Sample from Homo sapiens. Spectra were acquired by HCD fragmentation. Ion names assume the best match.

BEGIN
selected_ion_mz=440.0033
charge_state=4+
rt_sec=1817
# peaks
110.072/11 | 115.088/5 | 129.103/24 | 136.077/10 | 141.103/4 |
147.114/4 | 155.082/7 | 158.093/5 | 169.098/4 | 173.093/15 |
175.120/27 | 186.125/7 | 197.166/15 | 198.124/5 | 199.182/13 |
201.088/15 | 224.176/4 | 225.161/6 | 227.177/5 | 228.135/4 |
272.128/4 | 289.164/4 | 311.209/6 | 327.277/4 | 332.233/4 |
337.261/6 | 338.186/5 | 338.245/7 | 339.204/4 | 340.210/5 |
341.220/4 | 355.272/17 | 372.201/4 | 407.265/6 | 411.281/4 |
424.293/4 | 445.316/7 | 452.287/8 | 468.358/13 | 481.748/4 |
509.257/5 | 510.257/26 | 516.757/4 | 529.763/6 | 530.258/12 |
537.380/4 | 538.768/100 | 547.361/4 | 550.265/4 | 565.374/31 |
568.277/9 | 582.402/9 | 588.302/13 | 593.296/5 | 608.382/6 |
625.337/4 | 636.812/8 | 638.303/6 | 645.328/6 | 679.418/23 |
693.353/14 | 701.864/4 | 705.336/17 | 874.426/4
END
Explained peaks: y1 at 175.120, y2 at 338.186, y4 at 568.277, y5 at 705.336, y7++ at 481.748, y8++ at 510.257, y9++ at 538.768, y10++ at 588.302, y11++ at 645.328, y12++ at 701.864, b3 at 355.272, b4 at 468.358, b5 at 582.402, y1-NH3 at 158.093, y4-H2O at 550.265, y9-H2O++ at 529.763, y9-NH3++ at 530.258, y11-NH3++ at 636.812, y12-NH3++ at 693.353, b2-H2O at 224.176, b2-NH3 at 225.161, b3-H2O at 337.261, b3-NH3 at 338.245, b5-NH3 at 565.374, b6-H2O++ at 332.233, a3 at 327.277, int. II-CO at 199.182, int. II at 227.177, int. IN at 228.135, int. IIN at 341.220, int. GGTR at 372.201, Imm-H at 110.072, Imm-Y at 136.077
Candidate sequences:
* KIIINVGGTRHETYR: near certain
Modifications: none | Elemental formula: C77H129N25O22 | Monoisotopic mass: 1755.9744 Da | Backbone bonds with an ion: 10 of 14 | Source protein: Voltage-gated potassium channel KCNC4 (KCNC4, Q03721) | Position in protein: 37-51